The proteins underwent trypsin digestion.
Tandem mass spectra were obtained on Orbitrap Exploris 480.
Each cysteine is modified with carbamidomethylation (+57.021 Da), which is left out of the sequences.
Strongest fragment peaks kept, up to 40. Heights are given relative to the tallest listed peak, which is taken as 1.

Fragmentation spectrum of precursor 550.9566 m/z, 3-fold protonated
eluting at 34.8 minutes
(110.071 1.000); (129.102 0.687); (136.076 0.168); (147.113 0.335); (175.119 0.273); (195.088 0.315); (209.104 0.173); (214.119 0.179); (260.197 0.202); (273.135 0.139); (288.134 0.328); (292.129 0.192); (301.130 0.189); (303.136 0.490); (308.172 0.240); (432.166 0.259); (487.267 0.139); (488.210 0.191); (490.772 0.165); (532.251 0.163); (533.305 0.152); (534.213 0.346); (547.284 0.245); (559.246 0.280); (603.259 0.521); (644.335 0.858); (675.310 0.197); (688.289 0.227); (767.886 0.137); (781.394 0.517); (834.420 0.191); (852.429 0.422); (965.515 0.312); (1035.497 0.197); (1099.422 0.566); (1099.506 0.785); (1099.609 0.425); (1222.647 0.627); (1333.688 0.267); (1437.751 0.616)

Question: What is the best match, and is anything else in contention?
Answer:
1. VNSQGTVIAHPDREK, 0.99

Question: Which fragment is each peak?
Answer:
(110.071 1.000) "imm. H"; (129.102 0.687) "y1-H2O"; (136.076 0.168) "n/a"; (147.113 0.335) "y1"; (175.119 0.273) "n/a"; (195.088 0.315) "n/a"; (209.104 0.173) "AH internal"; (214.119 0.179) "b2"; (260.197 0.202) "n/a"; (273.135 0.139) "n/a"; (288.134 0.328) "n/a"; (292.129 0.192) "n/a"; (301.130 0.189) "n/a"; (303.136 0.490) "n/a"; (308.172 0.240) "n/a"; (432.166 0.259) "n/a"; (487.267 0.139) "n/a"; (488.210 0.191) "n/a"; (490.772 0.165) "n/a"; (532.251 0.163) "n/a"; (533.305 0.152) "n/a"; (534.213 0.346) "n/a"; (547.284 0.245) "y4"; (559.246 0.280) "n/a"; (603.259 0.521) "n/a"; (644.335 0.858) "y5"; (675.310 0.197) "n/a"; (688.289 0.227) "n/a"; (767.886 0.137) "y14-NH3^2"; (781.394 0.517) "y6"; (834.420 0.191) "y7-H2O"; (852.429 0.422) "y7"; (965.515 0.312) "y8"; (1035.497 0.197) "n/a"; (1099.422 0.566) "n/a"; (1099.506 0.785) "n/a"; (1099.609 0.425) "n/a"; (1222.647 0.627) "y11"; (1333.688 0.267) "y12-NH3"; (1437.751 0.616) "y13"

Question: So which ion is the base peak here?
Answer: The ion imm. H accounts for m/z 110.071: the immonium ion of histidine.

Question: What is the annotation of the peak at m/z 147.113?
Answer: Peak at m/z 147.113, assigned y1: the last residue (K), charge 1+.